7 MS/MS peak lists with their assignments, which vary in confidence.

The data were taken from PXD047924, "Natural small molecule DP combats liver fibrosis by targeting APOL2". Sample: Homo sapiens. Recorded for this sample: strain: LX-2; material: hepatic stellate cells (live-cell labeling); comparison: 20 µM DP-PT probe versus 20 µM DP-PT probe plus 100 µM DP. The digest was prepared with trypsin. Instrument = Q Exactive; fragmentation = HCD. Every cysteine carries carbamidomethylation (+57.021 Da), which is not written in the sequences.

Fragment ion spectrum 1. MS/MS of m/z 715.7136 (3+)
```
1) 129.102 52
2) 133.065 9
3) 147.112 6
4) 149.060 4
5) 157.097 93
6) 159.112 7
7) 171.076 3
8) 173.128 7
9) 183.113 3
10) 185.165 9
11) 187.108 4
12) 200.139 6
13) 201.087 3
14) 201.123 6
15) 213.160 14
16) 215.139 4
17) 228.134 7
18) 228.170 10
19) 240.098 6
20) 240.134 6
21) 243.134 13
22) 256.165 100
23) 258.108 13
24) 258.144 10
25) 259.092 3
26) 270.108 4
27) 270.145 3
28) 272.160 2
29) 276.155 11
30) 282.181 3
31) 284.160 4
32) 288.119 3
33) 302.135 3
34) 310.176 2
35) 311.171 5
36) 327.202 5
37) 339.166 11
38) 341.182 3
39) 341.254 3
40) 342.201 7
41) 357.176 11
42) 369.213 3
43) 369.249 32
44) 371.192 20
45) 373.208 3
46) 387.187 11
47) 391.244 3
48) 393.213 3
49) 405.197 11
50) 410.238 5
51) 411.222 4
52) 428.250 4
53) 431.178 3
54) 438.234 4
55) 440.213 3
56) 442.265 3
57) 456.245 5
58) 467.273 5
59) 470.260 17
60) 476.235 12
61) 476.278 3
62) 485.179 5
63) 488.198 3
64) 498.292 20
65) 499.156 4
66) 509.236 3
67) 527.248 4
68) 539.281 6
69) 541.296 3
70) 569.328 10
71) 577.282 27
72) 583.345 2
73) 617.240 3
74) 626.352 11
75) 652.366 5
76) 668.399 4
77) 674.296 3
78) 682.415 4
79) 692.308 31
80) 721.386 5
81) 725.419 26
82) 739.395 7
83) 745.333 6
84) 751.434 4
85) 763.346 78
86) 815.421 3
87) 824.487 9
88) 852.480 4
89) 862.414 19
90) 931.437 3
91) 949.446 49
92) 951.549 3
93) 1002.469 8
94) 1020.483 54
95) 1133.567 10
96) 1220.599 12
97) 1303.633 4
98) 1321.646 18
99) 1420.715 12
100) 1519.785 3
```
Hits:
* [+43.0058]-LVLEQVVTSIASVADTAEEK (probable)
Modified residues: carbamylation on the N-terminus | Calculated mass: 2144.1212 Da | Residues whose order the peaks leave open: none
Fragment ions:
a1 129.102
y1 147.112
b1 157.097
int SV-CO 159.112
int VT-CO 173.128
int VT-H2O 183.113
int VL-CO 185.165
int SV 187.108
int QV-CO 200.139
int AE 201.087
int VT 201.123
int VL 213.160
int LE-CO 215.139
int QV 228.134
a2 228.170
int EQ-H2O 240.098
int LE 243.134
b2 256.165
int EQ 258.108
y2-H2O 258.144
int EE 259.092
int ADT-H2O 270.108
int SIA 272.160
y2 276.155
int ADT 288.119
int TAE 302.135
int QVV 327.202
int EQV-H2O 339.166
a3 341.254
int VLE 342.201
int EQV 357.176
b3 369.249
int LEQ 371.192
int TSIA 373.208
y3-H2O 387.187
y3 405.197
int QVVT 428.250
int TAEE 431.178
int EQVV 456.245
int VLEQ 470.260
y4 476.235
b4 498.292
y5 577.282
b5 626.352
y6-H2O 674.296
y6 692.308
b6 725.419
y7-H2O 745.333
y7 763.346
y16-H2O++ 815.421
b7 824.487
y8 862.414
y9-H2O 931.437
y9 949.446
y10-H2O 1002.469
y10 1020.483
y11 1133.567
y12 1220.599
y13-H2O 1303.633
y13 1321.646
y14 1420.715
y15 1519.785

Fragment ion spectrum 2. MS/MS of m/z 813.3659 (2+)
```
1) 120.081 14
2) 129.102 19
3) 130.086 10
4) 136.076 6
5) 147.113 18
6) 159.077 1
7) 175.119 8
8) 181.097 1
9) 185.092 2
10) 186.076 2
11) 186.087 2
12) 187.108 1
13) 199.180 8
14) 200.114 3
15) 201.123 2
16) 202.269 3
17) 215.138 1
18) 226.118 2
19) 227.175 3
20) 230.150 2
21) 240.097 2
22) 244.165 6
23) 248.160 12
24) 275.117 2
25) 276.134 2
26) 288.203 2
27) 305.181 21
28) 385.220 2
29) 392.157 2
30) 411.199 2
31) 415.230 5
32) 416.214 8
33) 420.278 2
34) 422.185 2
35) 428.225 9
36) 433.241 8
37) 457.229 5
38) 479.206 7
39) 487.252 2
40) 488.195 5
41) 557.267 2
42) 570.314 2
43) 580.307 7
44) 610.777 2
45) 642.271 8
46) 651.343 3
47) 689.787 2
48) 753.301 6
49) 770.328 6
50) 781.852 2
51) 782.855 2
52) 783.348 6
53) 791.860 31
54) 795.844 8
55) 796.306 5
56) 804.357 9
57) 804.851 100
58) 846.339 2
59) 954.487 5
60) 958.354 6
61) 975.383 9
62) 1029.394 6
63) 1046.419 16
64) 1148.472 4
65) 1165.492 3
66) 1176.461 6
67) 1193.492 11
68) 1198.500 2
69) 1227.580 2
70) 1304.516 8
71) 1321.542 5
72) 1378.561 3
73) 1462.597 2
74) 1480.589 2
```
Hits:
* [+43.0058]-RLDECEEAFQGTK (favoured)
Fragment ions:
imm. F 120.081
y1-H2O 129.102
y1-NH3 130.086
y1 147.113
int GT 159.077
int QG 186.087
b1 200.114
y2-H2O 230.150
y2 248.160
int FQ 276.134
y3 305.181
b3-NH3 411.199
y4-H2O 415.230
y4-NH3 416.214
b3 428.225
y4 433.241
b7++ 488.195
b4 557.267
y5 580.307
y6 651.343
b11++ 689.787
p-H2O++ 804.357
p-NH3++ 804.851
b6 846.339
b7-NH3 958.354
b7 975.383
b8-NH3 1029.394
b8 1046.419
a9 1165.492
b9-NH3 1176.461
b9 1193.492
y10 1198.500
b10-NH3 1304.516
b10 1321.542
b11 1378.561
b12-NH3 1462.597

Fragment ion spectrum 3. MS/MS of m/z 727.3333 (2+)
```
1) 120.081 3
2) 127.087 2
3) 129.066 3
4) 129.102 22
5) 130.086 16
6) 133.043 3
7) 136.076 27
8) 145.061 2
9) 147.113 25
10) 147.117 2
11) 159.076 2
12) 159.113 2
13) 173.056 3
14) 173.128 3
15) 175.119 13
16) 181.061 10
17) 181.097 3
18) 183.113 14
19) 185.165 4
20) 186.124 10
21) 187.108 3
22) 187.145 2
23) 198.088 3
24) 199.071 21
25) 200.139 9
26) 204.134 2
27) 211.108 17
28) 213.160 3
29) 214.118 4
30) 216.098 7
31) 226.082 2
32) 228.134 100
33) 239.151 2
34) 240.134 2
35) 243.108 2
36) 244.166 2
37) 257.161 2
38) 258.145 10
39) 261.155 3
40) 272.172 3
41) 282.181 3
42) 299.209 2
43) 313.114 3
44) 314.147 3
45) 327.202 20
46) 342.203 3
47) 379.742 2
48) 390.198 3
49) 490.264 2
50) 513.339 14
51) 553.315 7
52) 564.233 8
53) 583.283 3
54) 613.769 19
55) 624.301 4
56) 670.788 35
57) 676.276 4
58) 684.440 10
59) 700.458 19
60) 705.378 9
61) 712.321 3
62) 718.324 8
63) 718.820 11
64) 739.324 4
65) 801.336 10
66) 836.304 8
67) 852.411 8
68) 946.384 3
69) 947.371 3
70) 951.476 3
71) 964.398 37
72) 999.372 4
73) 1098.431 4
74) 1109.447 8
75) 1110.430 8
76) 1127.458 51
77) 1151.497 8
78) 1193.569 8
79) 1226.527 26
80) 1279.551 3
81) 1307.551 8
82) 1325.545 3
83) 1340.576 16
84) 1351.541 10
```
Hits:
* INVYYNESSSQK plus a sodium ion in place of a proton (+21.982 Da), site not determined (probable)
Fragment ions:
y1-H2O 129.102
y1-NH3 130.086
imm. Y 136.076
y1 147.113
int NV-CO 186.124
int SQ-H2O 198.088
a2 200.139
b2-NH3 211.108
int NV 214.118
int SQ 216.098
b2 228.134
y2-H2O 257.161
y2-NH3 258.145
a3 299.209
b3 327.202
b4 490.264
y9++ 564.233
y10++ 613.769
y11++ 670.788
p-H2O++ 718.324
p-NH3++ 718.820
y7 801.336
y8-H2O 946.384
y8-NH3 947.371
y8 964.398
y9-H2O 1109.447
y9-NH3 1110.430
y9 1127.458
y10 1226.527
a11 1279.551
b11 1307.551
y11 1340.576

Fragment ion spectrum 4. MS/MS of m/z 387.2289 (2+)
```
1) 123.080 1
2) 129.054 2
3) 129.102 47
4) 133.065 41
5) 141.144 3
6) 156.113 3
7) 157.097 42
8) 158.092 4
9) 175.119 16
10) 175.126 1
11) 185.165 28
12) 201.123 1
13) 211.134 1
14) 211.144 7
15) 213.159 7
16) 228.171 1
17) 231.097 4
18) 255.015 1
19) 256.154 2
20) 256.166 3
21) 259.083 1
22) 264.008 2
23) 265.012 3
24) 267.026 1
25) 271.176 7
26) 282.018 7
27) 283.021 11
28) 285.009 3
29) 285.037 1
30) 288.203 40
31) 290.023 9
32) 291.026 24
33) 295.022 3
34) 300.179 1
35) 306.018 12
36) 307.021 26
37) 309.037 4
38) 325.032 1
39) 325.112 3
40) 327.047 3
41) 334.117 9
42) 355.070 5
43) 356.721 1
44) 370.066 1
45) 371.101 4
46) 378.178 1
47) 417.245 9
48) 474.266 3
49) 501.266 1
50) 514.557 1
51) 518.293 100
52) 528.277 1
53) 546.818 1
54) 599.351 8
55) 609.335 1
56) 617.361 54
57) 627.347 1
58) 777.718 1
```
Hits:
* GVVK[+43.0058]AEK (favoured)
Fragment ions:
a2 129.102
b2 157.097
a3 228.171
b3 256.166
int VK[+43.0058] 271.176
y5-H2O++ 300.179
y4-NH3 501.266
y4 518.293
y5-H2O 599.351
b6-H2O 609.335
y5 617.361
b6 627.347

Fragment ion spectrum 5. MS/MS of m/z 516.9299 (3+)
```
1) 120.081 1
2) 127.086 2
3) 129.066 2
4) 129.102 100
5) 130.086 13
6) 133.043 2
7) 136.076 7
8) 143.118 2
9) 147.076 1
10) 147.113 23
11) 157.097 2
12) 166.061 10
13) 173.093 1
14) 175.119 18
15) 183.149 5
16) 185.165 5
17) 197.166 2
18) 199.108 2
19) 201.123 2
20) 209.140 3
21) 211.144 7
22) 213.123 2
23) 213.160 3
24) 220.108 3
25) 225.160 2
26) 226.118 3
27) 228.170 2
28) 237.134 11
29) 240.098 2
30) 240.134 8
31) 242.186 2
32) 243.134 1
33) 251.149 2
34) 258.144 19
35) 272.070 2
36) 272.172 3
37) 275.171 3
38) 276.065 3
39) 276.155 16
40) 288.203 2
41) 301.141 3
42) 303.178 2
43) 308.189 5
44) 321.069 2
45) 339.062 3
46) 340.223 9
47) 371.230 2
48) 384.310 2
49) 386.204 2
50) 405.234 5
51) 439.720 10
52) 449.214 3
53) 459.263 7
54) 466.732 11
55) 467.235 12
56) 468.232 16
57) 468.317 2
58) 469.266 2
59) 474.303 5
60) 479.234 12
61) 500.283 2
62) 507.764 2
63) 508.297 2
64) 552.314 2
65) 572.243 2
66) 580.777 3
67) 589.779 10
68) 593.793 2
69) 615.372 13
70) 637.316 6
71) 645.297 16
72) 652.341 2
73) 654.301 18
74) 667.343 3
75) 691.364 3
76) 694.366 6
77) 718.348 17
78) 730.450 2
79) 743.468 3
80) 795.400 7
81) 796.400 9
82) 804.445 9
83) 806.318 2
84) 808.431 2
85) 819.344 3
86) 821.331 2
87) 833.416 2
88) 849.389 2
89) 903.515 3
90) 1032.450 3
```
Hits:
* LKECCDKP[+15.9949]LLEK (favoured)
Fragment ions:
y1-H2O 129.102
y1-NH3 130.086
imm. C(cam) 133.043
y1 147.113
b2-NH3 225.160
b2 242.186
y2-H2O 258.144
y2 276.155
y5++ 308.189
int P[+15.9949]LL 340.223
b3 371.230
int KP[+15.9949]LL 468.317
int P[+15.9949]LLE 469.266
y11+++ 479.234
b9++ 580.777
y9++ 589.779
y5 615.372
b10++ 637.316
y10-H2O++ 645.297
y10++ 654.301
y11++ 718.348
y6 743.468
b6 806.318

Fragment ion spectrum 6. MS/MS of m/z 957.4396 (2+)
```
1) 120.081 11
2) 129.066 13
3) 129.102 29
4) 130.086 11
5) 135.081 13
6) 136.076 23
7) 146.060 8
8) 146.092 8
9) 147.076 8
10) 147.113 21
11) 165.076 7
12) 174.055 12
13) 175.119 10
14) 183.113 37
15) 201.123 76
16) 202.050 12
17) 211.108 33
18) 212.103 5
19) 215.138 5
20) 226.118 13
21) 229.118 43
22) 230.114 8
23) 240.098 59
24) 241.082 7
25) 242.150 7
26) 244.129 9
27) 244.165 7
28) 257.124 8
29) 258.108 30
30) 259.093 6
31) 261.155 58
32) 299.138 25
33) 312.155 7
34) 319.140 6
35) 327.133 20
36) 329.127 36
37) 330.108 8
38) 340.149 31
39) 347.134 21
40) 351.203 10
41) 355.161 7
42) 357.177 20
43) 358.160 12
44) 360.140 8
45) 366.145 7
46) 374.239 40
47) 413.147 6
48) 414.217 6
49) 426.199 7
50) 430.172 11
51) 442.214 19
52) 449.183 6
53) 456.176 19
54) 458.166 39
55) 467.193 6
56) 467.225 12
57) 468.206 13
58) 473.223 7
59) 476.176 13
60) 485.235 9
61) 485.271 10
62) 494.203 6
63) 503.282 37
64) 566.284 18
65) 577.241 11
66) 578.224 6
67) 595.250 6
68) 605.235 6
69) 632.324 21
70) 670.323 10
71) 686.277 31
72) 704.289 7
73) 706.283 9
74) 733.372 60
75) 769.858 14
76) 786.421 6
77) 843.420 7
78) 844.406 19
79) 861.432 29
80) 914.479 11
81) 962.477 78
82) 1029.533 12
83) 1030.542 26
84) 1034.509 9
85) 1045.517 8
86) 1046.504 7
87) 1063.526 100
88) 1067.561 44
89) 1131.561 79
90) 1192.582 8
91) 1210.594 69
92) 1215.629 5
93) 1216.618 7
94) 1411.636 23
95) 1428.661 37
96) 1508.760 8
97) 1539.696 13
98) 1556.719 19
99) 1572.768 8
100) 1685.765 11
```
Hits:
* EVEQW[+31.9898]FTTQTEELNK (probable)
Modified residues: dioxidation on W5 | Calculated mass: 1912.8691 Da | Residues whose order the peaks leave open: E1-V2
Fragment ions:
imm. F 120.081
y1-H2O 129.102
y1-NH3 130.086
y1 147.113
a2 201.123
b2-H2O 211.108
int TQ-H2O 212.103
b2 229.118
int TQ 230.114
int EQ-H2O 240.098
int EE-H2O 241.082
y2-NH3 244.129
int EQ 258.108
int EE 259.093
y2 261.155
int QW[+31.9898]-CO 319.140
b3-H2O 340.149
int QW[+31.9898] 347.134
int VEQ 357.177
b3 358.160
int TEE 360.140
int W[+31.9898]F 366.145
y3 374.239
int W[+31.9898]FT-H2O 449.183
int EQW[+31.9898]-H2O 458.166
int W[+31.9898]FT 467.193
b4-H2O 468.206
int TEEL 473.223
int EQW[+31.9898] 476.176
y4-H2O 485.271
int QW[+31.9898]F 494.203
y4 503.282
int QW[+31.9898]FT 595.250
y5 632.324
b5-H2O 686.277
b5 704.289
y6 733.372
y12-H2O++ 769.858
y7-H2O 843.420
y7-NH3 844.406
y7 861.432
y8 962.477
y9-H2O 1045.517
y9-NH3 1046.504
y9 1063.526
y10-H2O 1192.582
y10 1210.594
y11-NH3 1411.636
y11 1428.661
y12-NH3 1539.696
y12 1556.719
y13 1685.765

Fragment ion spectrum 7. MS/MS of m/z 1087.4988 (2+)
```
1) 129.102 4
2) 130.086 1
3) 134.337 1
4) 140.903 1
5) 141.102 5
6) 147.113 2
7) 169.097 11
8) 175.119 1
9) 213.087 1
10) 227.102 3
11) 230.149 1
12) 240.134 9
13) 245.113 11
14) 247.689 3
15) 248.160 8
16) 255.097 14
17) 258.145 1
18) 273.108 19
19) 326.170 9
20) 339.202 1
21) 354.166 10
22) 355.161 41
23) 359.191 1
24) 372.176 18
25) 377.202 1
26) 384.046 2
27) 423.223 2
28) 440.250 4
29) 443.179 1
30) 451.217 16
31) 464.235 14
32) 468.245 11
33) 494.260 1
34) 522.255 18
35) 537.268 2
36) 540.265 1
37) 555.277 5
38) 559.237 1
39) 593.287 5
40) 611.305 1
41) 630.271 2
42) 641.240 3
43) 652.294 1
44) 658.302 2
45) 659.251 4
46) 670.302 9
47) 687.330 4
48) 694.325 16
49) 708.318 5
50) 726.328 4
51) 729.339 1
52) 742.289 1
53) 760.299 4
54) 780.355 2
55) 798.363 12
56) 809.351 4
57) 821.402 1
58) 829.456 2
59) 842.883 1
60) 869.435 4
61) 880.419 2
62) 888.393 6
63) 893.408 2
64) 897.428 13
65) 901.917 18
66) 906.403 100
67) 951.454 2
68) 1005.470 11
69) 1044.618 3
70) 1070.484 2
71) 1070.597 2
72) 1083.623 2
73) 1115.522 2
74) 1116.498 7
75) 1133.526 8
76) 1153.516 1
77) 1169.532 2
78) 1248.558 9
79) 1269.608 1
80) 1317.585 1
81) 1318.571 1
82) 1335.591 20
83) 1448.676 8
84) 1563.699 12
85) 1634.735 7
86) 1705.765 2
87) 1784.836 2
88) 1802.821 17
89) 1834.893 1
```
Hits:
* E[+14.0157]EVPAADLSDQVPDTESETK (uncertain)
* EE[+14.0157]VPAADLSDQVPDTESETK (uncertain)
Fragment ions for the leading candidate:
y1-H2O 129.102
y1-NH3 130.086
int PA-CO 141.102
y1 147.113
int PA 169.097
int PD 213.087
y2-H2O 230.149
int PAA 240.134
a2 245.113
y2 248.160
b2-H2O 255.097
b2 273.108
int EVP 326.170
int VPAA 339.202
b3-H2O 354.166
int PAAD 355.161
y3-H2O 359.191
b3 372.176
y3 377.202
int PDTE 443.179
b4-H2O 451.217
y4 464.235
int PAADL 468.245
b5-H2O 522.255
b5 540.265
int PAADLS 555.277
b6 611.305
int PDTESE 659.251
y6 694.325
b7-H2O 708.318
b7 726.328
y7 809.351
b8-H2O 821.402
y8-H2O 888.393
y17-NH3++ 893.408
y17++ 901.917
y8 906.403
y18++ 951.454
y9 1005.470
y10-H2O 1115.522
y10-NH3 1116.498
y10 1133.526
b11 1169.532
y11 1248.558
y12-H2O 1317.585
y12-NH3 1318.571
y12 1335.591
y13 1448.676
y14 1563.699
y15 1634.735
y16 1705.765
y17 1802.821